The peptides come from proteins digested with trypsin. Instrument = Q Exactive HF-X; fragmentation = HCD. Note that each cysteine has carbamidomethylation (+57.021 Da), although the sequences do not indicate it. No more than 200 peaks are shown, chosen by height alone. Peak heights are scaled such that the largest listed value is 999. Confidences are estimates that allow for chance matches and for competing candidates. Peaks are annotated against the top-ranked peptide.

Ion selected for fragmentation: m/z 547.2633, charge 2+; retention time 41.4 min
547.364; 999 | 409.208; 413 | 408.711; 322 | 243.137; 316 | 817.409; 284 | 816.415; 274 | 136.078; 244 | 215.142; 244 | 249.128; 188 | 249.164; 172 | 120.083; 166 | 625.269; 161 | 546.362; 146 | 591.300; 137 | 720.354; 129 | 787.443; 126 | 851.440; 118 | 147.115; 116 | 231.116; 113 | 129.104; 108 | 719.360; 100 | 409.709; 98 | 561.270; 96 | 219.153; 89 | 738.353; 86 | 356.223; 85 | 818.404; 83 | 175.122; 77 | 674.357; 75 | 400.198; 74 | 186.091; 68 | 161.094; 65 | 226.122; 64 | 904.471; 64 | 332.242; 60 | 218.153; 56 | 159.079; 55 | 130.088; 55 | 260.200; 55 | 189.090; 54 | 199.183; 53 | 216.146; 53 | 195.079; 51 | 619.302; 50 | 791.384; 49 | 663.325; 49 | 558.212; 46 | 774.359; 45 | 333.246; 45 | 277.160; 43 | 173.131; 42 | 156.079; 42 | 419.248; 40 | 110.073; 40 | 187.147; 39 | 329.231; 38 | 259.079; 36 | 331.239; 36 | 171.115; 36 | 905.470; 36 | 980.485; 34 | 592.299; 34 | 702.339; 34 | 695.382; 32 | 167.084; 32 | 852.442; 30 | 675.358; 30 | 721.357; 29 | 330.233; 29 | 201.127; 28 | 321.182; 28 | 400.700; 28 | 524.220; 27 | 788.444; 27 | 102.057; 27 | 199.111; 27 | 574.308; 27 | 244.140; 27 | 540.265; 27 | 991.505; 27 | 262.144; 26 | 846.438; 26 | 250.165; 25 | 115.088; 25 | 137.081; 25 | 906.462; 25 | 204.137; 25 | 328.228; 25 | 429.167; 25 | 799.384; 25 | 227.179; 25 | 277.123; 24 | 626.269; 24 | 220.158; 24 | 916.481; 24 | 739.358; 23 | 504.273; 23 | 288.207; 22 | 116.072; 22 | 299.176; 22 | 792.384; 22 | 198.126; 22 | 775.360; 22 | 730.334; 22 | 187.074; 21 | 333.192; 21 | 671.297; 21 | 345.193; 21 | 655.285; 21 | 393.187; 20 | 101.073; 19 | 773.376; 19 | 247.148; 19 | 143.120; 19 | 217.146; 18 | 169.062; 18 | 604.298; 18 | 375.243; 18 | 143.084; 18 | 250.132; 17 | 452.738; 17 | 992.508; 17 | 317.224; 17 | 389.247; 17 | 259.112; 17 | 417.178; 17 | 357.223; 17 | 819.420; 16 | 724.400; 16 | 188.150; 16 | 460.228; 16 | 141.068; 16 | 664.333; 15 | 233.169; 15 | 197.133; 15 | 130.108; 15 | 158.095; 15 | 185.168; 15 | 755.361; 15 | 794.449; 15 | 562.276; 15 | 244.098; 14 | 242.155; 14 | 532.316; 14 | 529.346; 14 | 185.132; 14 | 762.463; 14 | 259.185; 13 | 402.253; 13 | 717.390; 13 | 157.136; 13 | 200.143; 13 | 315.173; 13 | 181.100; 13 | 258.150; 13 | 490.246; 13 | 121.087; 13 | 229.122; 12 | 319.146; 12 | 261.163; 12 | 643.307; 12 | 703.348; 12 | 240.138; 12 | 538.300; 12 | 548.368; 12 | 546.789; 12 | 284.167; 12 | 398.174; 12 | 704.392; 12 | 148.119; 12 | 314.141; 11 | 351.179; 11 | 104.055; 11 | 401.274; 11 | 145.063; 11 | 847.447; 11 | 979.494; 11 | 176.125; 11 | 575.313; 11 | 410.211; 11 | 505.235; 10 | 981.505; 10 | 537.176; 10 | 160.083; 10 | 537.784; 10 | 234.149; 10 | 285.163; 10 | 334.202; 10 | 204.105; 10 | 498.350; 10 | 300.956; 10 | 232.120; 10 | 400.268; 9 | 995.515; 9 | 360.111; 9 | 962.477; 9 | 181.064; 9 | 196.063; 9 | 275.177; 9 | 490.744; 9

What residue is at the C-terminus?
It is lysine (K).

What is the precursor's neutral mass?
(m/z − 1.00728) × 2 = 1092.512 Da.

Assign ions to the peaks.
102.06	a1
120.08	imm F
121.09	imm F isotope
129.10	y1-H2O
130.09	y1-NH3
130.11	y1-H2O isotope
147.12	y1
148.12	y1 isotope
249.13	a2
250.13	a2 isotope
259.11	b2-H2O
260.20	y2
277.12	b2
314.14	internal-PTD
360.11	internal-DDE
389.25	y3
400.20	y7-H2O^2
400.70	y7-H2O^2 isotope
409.21	y7^2
409.71	y7^2 isotope
410.21	y7^2 2nd isotope
429.17	internal-PTDD
504.27	y4
558.21	internal-PTDDE
619.30	y5
671.30	internal-PTDDEL
702.34	y6-H2O
703.35	y6-H2O isotope
720.35	y6
721.36	y6 isotope
817.41	y7

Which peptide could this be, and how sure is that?
EFPTDDELK, probability 0.99
Probable co-eluting peptide: IYPQGDMLR, charge 2, m/z 546.79; its peaks: y1 175.12, b2 277.16, y2 288.21, y3 419.25, y5 591.30, y6 719.36, y7 816.42